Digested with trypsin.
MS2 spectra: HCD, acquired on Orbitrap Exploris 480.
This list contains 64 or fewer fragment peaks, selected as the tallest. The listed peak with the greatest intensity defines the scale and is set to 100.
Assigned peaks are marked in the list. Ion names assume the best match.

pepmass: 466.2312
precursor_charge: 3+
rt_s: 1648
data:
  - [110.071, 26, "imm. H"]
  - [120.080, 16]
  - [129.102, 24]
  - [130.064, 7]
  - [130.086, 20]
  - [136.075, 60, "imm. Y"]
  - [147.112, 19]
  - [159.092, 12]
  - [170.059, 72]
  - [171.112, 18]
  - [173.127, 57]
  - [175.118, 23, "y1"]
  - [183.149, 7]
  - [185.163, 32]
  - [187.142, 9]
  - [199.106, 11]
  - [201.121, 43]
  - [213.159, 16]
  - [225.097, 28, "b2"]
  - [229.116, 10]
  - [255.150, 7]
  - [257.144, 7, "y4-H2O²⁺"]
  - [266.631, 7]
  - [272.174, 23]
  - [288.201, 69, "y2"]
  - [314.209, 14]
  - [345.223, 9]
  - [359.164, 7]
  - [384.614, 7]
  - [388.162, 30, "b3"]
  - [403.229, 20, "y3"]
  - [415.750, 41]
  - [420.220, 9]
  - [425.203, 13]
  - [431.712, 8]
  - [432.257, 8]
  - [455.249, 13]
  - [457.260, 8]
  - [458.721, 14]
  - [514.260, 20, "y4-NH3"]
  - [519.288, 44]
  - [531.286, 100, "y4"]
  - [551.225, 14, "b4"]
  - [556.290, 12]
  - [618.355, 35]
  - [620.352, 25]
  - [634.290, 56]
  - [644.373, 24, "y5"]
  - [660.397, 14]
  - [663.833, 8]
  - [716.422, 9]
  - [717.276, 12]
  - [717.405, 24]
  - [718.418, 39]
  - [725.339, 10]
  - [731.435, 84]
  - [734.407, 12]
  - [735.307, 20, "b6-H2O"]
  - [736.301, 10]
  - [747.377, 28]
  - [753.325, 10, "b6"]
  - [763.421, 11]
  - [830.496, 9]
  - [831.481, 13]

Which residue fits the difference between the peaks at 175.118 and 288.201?
The two peaks differ by 113.083; this matches leucine or isoleucine (L/I), residue mass 113.084.

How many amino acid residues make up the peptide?
11 residues long.

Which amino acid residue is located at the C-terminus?
The residue is arginine (R).

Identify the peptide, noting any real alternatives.
SHYYTTIQDLR
Estimated confidence: 0.99

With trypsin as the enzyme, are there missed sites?
Missed sites: 0.

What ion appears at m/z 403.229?
The identity of the m/z 403.229 peak is y3: the last 3 residues (DLR), charge 1+.

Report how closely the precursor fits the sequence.
Calc. m/z 466.2334, error -4.7 ppm.

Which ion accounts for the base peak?
The ion y4 accounts for m/z 531.286: the last 4 residues (QDLR), charge 1+.